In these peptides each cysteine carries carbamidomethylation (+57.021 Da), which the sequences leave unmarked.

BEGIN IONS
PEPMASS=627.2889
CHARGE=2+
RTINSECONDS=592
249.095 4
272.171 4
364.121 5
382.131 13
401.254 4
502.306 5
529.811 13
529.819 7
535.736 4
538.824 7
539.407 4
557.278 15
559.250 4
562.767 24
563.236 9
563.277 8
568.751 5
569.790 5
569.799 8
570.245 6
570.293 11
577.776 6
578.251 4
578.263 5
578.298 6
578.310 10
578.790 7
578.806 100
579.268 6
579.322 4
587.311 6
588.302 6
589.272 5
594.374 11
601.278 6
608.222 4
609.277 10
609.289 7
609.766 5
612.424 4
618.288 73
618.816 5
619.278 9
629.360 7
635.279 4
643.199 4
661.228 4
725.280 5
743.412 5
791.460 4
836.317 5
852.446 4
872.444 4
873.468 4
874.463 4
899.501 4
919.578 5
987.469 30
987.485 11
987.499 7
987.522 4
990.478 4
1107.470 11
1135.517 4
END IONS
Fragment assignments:
629.360  y7
872.444  y9 +EN
987.469  y10 +D
562.767  y11++ +H
382.131  b3 +EHD
1107.470  b11
249.095  b2-H2O
364.121  b3-H2O
836.317  b8-H2O
618.288  prec-H2O++
What it could be:
1. EHDENGATGPVK	99%
Modified residues: none | Theoretical neutral mass: 1252.5684 Da | Bond coverage: 5 of 11 | Residues the ladder does not order: E4-N5, G6-V11

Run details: The sample was taken from Homo sapiens. Experimental condition: strain: HEK293T; material: cell lysate; extract: TiO2 phosphopeptide enrichment; genotype: GFP only (control). The peptides result from digestion with trypsin.